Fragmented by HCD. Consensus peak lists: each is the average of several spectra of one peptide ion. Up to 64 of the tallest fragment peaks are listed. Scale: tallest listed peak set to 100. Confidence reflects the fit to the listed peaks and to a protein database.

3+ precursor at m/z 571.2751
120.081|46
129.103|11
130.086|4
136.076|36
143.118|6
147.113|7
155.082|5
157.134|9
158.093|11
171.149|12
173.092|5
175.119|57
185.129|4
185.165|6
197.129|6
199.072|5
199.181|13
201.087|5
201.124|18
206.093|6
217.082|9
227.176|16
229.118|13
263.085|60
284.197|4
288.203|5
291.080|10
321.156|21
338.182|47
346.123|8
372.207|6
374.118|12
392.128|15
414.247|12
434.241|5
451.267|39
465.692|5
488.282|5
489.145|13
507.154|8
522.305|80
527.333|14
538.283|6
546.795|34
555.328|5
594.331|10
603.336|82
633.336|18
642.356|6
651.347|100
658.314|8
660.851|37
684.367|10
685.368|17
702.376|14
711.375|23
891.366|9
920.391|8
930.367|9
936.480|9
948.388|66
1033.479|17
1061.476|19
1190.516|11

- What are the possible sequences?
  1. C[+39.9949]FTDIRDGIEALYR (0.99)

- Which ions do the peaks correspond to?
  651.347 (y5); 603.336 (y10++); 522.305 (y4); 948.388 (b8); 263.085 (a2); 175.119 (y1); 338.182 (y2); 120.081 (immonium F); 451.267 (y3); 660.851 (y11++); 136.076 (immonium Y); 546.795 (y9++); 711.375 (y12++); 321.156 (y2-NH3); 1061.476 (b9); 201.124 (internal DI-CO); 633.336 (y5-H2O); 1033.479 (a9); 392.128 (b3); 702.376 (y12-H2O++); 229.118 (internal DI); 489.145 (b4-H2O); 374.118 (b3-H2O); 158.093 (y1-NH3); 1190.516 (b10); 594.331 (y10-H2O++); 291.080 (b2); 891.366 (b7); 157.134 (internal AL-CO); 936.480 (y8); 217.082 (internal TD); 920.391 (a8); 507.154 (b4); 538.283 (y9-NH3++); 201.087 (internal EA); 434.241 (y3-NH3); 465.692 (b8-H2O++); 199.072 (internal TD-H2O); 173.092 (internal EA-CO); 185.129 (internal AL)

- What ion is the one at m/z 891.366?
  The peak at m/z 891.366 comes from b7, that is, the first 7 residues (CFTDIRD), charge 1+.

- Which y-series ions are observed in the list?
  y1, y2, y3, y4, y5, y8, y9, y10, y11 and y12.